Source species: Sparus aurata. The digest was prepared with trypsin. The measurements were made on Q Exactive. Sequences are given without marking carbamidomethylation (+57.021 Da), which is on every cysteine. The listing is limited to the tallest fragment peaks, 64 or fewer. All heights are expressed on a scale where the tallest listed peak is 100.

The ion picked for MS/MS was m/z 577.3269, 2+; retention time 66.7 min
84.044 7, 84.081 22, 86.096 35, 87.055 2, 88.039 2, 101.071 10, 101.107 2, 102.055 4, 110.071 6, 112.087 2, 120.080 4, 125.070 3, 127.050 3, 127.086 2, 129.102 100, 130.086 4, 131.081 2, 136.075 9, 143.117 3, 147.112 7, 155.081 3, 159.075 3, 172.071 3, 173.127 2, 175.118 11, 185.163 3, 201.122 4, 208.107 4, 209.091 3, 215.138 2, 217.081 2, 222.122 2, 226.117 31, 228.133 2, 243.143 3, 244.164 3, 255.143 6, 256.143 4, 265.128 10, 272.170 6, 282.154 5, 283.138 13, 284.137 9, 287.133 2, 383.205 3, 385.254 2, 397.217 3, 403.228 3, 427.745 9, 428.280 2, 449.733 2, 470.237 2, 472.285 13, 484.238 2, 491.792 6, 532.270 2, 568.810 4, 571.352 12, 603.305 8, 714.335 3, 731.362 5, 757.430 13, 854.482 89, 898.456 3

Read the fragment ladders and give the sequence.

The precursor, m/z 577.3269 with charge state 2+, has neutral mass 1152.639 Da.

y ions in order from the C-terminus, measured from water plus a proton (19.018):
y1 175.118: +156.100 = R
y2 272.170: +97.052 = P
y3 385.254: +113.084 = L/I
y4 472.285: +87.031 = S
y5 571.352: +99.067 = V
y6 757.430: +186.078 = W
y7 854.482: +97.052 = P
Final y -> MH+: 299.16 = perhaps L/I + W (order unknown)

The b series goes from the N-terminus, and its starting value is a proton (1.007):
b2 172.071: +171.064 = perhaps G + N (order unknown)
b4 397.217: +225.146 = perhaps K + P (order unknown)

b 172.071 plus y 854.482 differs from the neutral mass plus two protons by 128.10 = K

Sequence with mass gaps: (171.064 Da)KPWVSLPR. Each L may be isoleucine.

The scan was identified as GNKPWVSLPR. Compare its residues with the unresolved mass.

171.064 Da is GN, whose residues add up to 171.064.
Calculated mass 1152.640 Da; observed 1152.639 Da.

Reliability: 0.99
Assigned peaks: 84.081 (Imm-K-17), 86.096 (Imm-L/I), 87.055 (Imm-N), 101.107 (Imm-K), 112.087 (Imm-R-17), 172.071 (b2), 173.127 (internal SL-28), 175.118 (y1), 201.122 (internal SL), 243.143 (internal NK), 255.143 (y2-17), 256.143 (internal PW-28), 272.170 (y2), 282.154 (b3-18), 283.138 (b3-17), 284.137 (internal PW), 383.205 (internal PWV), 385.254 (y3), 397.217 (b4), 427.745 (y7(2+)), 470.237 (internal PWVS), 472.285 (y4), 491.792 (y8(2+)), 568.810 (parent-17(2+)), 571.352 (y5), 757.430 (y6), 854.482 (y7)